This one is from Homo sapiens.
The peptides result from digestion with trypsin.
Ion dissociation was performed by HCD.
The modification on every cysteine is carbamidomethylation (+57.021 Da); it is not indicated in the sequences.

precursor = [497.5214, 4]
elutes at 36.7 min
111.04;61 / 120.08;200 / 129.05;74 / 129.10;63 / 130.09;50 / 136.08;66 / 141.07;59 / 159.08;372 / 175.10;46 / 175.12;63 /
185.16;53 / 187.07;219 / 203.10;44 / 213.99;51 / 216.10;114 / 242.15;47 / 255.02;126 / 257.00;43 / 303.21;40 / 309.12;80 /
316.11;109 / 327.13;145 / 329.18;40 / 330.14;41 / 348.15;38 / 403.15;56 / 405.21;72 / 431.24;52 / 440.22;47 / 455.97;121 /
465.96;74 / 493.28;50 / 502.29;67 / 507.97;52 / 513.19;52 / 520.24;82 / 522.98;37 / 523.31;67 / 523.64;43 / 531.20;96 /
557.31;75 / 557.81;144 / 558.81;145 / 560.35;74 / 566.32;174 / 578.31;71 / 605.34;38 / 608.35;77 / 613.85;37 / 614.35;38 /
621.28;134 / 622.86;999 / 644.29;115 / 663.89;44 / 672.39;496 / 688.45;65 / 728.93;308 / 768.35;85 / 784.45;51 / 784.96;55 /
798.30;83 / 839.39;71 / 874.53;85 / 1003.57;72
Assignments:
303.21: y2+
560.35: y4+
688.45: y5+
874.53: y6+
1003.57: y7+
502.29: y7++
566.32: y8++
622.86: y9++
672.39: y10++
728.93: y11++
187.07: b2+
316.11: b3+
403.15: b4+
531.20: b5+
644.29: b6+
129.10: y1-H2O+
130.09: y1-NH3+
493.28: y7-H2O++
557.31: y8-H2O++
557.81: y8-NH3++
613.85: y9-H2O++
614.35: y9-NH3++
663.89: y10-NH3++
784.45: y12-NH3++
513.19: b5-H2O+
159.08: a2+
216.10: int. SQ
242.15: int. QL
329.18: int. SQL
784.96: y12-NH3++ isotope
Interpretation: DAESQLVLQEWKKERK
Assignment confidence: 99%
Also possible: none in contention
Modified residues: none
Formula: C87H143N25O28
Precursor mass error: +1.5 ppm
Matched intensity: 62%
Protein: 5'-nucleotidase domain-containing protein 3 (NT5DC3, Q86UY8)
Taxon: Homo sapiens